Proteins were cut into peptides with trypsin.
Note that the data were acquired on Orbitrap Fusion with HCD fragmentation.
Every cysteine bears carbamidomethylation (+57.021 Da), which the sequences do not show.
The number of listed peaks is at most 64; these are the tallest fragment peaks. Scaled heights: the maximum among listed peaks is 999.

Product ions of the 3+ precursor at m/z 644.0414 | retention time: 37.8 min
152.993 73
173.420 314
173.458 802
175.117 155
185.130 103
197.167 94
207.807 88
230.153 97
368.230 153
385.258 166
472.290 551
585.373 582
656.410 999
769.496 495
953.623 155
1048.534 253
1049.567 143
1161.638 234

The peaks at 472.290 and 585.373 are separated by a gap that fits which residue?
Observed 113.083, residue mass 113.084, matched to leucine or isoleucine (L/I).

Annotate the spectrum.
y1	175.117
y3	385.258
y4	472.290
y5	585.373
y6	656.410
y7	769.496
y9	953.623
b2	230.153
b10	1048.534
b11	1161.638
y3-17	368.230
int. AL	185.130

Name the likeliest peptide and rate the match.
TKTGLSM(ox)LEALIALSPLR - 99%

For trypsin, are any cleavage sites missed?
missed=1; after K2.

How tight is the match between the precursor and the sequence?
With a calculated m/z of 644.0396, the error comes to +2.8 ppm.